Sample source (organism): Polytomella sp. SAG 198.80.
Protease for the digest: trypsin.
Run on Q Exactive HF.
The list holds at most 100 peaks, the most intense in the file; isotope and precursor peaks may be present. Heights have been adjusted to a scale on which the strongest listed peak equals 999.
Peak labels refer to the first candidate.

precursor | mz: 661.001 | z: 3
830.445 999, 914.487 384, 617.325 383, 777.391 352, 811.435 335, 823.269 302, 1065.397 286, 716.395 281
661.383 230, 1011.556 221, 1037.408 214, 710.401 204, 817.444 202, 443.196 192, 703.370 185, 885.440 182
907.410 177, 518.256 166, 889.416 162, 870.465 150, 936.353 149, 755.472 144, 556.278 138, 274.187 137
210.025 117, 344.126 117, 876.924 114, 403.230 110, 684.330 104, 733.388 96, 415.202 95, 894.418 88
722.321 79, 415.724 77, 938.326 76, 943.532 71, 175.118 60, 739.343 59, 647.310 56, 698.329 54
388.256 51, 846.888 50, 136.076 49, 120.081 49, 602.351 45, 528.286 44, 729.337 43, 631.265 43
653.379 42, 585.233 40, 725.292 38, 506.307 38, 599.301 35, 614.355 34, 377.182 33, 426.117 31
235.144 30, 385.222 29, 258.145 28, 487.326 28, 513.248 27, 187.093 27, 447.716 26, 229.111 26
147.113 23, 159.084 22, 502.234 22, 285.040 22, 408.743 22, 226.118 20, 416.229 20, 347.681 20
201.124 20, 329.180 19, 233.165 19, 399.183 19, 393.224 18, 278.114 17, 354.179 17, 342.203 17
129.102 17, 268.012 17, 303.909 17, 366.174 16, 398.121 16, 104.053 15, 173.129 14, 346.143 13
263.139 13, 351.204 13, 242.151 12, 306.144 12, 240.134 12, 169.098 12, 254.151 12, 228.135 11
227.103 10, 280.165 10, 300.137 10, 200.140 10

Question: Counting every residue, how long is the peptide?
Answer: It contains 18 residues.

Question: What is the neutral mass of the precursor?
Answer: That works out to 1979.981 Da: (m/z − 1.00728) × 3.

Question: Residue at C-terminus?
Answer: Lysine (K)

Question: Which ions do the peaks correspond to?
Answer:
m/z 104.053: M immonium
m/z 120.081: F immonium
m/z 129.102: y(1)-H2O
m/z 136.076: Y immonium
m/z 147.113: y(1)
m/z 226.118: int. AGP
m/z 235.144: a(2)
m/z 258.145: y(2)-NH3
m/z 263.139: b(2)
m/z 300.137: int. PAM
m/z 306.144: int. FSA
m/z 344.126: int. PMD
m/z 346.143: int. MDV
m/z 377.182: b(3)
m/z 388.256: y(3)
m/z 415.724: y(7)^2
m/z 416.229: y(7)^2 isotope
m/z 443.196: int. PMDV
m/z 487.326: y(4)
m/z 556.278: int. PMDVL
m/z 602.351: y(5)
m/z 722.321: b(7)-NH3
m/z 733.388: y(6)
m/z 739.343: b(7)
m/z 830.445: y(7)
m/z 889.416: b(9)-H2O
m/z 943.532: y(8)

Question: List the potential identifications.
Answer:
1. VYNFSAGPAMLPMDVLQK [99%]

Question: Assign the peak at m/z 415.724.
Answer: Assignment for m/z 415.724: y(7)^2, i.e. the last 7 residues (PMDVLQK), charge 2+.

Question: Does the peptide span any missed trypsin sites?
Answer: No missed cleavages.

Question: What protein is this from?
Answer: Phosphoserine aminotransferase (PPAR00522_LOCUS22059, A0A7S0VRF6, Polytomella parva), residues 38 to 55.

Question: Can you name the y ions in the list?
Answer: y1, y3, y4, y5, y6, y7 and y8.